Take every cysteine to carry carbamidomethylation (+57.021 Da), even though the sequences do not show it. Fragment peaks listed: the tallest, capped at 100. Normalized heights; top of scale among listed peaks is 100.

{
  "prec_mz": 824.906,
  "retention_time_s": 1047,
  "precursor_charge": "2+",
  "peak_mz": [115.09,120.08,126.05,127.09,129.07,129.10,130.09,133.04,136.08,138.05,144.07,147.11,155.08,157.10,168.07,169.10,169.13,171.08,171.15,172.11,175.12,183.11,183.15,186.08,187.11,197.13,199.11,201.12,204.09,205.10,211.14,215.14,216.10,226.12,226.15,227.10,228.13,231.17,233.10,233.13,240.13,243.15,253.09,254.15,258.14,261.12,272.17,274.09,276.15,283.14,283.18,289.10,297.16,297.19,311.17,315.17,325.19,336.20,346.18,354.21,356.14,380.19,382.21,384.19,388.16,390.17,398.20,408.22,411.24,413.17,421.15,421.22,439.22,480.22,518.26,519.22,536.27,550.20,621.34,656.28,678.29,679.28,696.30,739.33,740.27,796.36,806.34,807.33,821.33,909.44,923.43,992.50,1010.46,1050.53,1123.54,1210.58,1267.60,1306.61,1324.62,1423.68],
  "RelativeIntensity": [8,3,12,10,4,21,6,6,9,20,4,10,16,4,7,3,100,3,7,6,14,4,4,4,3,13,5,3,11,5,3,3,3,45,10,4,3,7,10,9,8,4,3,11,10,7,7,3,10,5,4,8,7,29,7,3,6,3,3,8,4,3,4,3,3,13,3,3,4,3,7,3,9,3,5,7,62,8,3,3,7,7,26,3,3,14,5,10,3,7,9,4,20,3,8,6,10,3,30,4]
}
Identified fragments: 536.27 [y(4)], 226.12 [b(3)], 1324.62 [y(12)], 297.19 [a(4)], 696.30 [y(5)], 129.10 [y(1)-H2O], 1010.46 [y(8)], 390.17 [internal-PYE], 254.15 [internal-GPV], 147.11 [y(1)], 1267.60 [y(11)], 258.14 [y(2)-H2O], 807.33 [y(6)-NH3], 276.15 [y(2)], 136.08 [Imm-Y], 439.22 [y(3)], 923.43 [y(7)], 550.20 [internal-CPYE], 354.21 [a(5)], 1123.54 [y(9)], 679.28 [y(5)-NH3], 297.16 [internal-SVQ-H2O], 421.15 [internal-CPY], 678.29 [y(5)-H2O], 311.17 [internal-GPVG], 1210.58 [b(13)], 133.04 [Imm-C(cam)], 130.09 [y(1)-NH3], 325.19 [b(4)], 518.26 [y(4)-H2O], 1423.68 [y(13)], 382.21 [b(5)], 129.07 [b(2)], 315.17 [internal-SVQ], 421.22 [b(6)-H2O], 1306.61 [y(12)-H2O], 621.34 [b(8)-H2O], 398.20 [internal-PVGGS], 388.16 [internal-VQC]
Likeliest peptide: AGPVGGSLSVQCPYEK, almost certain, 99%
PTMs: only the fixed ones | Matched intensity: 50% | Bonds covered: 12 of 15 | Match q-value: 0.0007 | Organism: Homo sapiens | Cleavage: one end was not made by the enzyme

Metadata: In terms of species, the sample is from Homo sapiens. Protein cleavage by trypsin. Instrument: Q Exactive; fragmentation: HCD.